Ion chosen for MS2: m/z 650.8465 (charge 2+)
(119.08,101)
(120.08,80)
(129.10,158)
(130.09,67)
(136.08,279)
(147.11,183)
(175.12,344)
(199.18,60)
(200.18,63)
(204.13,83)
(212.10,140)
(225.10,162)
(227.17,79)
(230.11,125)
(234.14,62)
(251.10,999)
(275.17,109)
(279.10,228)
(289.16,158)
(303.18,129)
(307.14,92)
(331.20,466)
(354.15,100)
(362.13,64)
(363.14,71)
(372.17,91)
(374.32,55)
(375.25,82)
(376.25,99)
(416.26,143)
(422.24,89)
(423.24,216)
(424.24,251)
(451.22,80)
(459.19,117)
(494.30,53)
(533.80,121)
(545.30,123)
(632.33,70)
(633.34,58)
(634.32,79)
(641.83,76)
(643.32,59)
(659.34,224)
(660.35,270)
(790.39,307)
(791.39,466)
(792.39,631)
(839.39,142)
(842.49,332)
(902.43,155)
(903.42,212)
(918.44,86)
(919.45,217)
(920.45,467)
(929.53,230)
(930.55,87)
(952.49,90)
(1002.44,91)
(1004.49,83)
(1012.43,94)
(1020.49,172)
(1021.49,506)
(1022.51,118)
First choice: FSHSPLTSLPSK - secure, 99%
Mods: none | Monoisotopic mass: 1299.6823 Da | Precursor error: -3.0 ppm | Cleavages seen: 6 of 11 | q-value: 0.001 | Protein match: Potassium voltage-gated channel subfamily B member 1 (KCNB1, Q14721) | Protein positions: 604-615 | Order not shown by the fragments: F1-S2, P5-L9
Labelled peaks:
120.08 → imm F
129.10 → y1-H2O
130.09 → y1-NH3
147.11 → y1
234.14 → y2
331.20 → y3
354.15 → b3-H2O
372.17 → b3
459.19 → b4
533.80 → y10(2+)
842.49 → y8
929.53 → y9
952.49 → b9-H2O

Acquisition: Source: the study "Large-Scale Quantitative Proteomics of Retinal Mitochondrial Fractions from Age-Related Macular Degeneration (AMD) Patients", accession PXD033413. The sample analysed here came from Homo sapiens. Digestion of the proteins employed trypsin. What were the spectra measured on? Orbitrap Fusion Lumos.